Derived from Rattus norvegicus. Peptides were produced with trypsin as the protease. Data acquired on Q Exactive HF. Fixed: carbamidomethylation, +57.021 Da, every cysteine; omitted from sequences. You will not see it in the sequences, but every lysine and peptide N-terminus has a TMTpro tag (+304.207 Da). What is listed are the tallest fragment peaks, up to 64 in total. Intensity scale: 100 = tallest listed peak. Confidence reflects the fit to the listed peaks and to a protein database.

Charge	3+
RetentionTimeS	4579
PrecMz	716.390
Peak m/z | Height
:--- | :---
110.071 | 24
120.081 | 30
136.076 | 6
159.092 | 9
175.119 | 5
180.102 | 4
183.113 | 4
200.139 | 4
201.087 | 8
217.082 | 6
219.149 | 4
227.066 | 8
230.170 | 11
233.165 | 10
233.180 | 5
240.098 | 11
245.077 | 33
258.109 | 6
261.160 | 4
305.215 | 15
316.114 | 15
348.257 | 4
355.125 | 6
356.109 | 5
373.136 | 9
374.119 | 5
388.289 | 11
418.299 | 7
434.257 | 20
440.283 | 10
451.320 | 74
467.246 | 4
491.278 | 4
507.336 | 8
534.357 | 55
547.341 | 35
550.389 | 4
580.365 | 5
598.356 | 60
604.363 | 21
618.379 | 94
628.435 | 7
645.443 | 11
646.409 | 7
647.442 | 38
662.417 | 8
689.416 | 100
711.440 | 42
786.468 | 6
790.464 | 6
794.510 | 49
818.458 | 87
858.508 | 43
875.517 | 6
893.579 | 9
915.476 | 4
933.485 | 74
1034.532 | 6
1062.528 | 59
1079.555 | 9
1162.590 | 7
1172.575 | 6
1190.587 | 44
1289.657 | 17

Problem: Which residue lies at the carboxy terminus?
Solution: Lysine, symbol K.

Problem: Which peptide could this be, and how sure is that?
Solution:
1) ELAAEDEQVFLM(ox)K (confidence 99%)

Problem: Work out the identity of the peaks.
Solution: y1 451.320; y2 598.356; y3 711.440; y4 858.508; b1 434.257; b2 547.341; b3 618.379; b4 689.416; b5 818.458; b6 933.485; b7 1062.528; b8 1190.587; b9 1289.657; y2-64 534.357; y3-64 647.442; y4-64 794.510; y5-64 893.579; b6-18 915.476; b8-18 1172.575; a5 790.464; a7 1034.532; a8 1162.590; int. AE 201.087; int. ED-28 217.082; int. ED-18 227.066; int. FL-28 233.165; int. EQ-18 240.098; int. ED 245.077; int. EQ 258.109; int. FL 261.160; int. AED 316.114; int. DEQ-18 355.125; int. EDE-18 356.109; int. DEQ 373.136; int. EDE 374.119; immonium F 120.081; intact tag 305.215

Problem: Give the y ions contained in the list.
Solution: y1, y2, y3 and y4.